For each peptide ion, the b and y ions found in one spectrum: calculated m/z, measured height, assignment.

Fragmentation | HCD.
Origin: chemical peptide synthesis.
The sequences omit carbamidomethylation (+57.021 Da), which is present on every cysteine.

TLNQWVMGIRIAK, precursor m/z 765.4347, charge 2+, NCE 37
m=147.113 i=17 "y1"
m=215.139 i=31 "b2"
m=218.150 i=5 "y2"
m=329.182 i=13 "b3"
m=457.241 i=7 "b4"
m=487.335 i=16 "y4"
m=643.320 i=7 "b5"
m=657.441 i=43 "y6"
m=788.481 i=99 "y7"
m=887.549 i=100 "y8"
m=1073.629 i=91 "y9"
m=1201.687 i=22 "y10"
m=1315.730 i=23 "y11"

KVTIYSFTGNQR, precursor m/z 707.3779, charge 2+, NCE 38
m=175.119 i=19 "y1"
m=228.171 i=11 "b2"
m=303.178 i=5 "y2"
m=329.218 i=9 "b3"
m=417.220 i=3 "y3"
m=442.302 i=3 "b4"
m=474.242 i=12 "y4"
m=575.290 i=16 "y5"
m=722.358 i=21 "y6"
m=809.390 i=61 "y7"
m=972.453 i=100 "y8"
m=1085.537 i=28 "y9"
m=1186.585 i=79 "y10"
m=1285.654 i=19 "y11"

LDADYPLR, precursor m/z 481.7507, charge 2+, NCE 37
m=175.119 i=22 "y1"
m=229.118 i=28 "b2"
m=288.203 i=3 "y2"
m=300.155 i=2 "b3"
m=385.256 i=28 "y3"
m=415.182 i=1 "b4"
m=548.319 i=100 "y4"
m=663.346 i=14 "y5"
m=734.383 i=31 "y6"
m=849.410 i=31 "y7"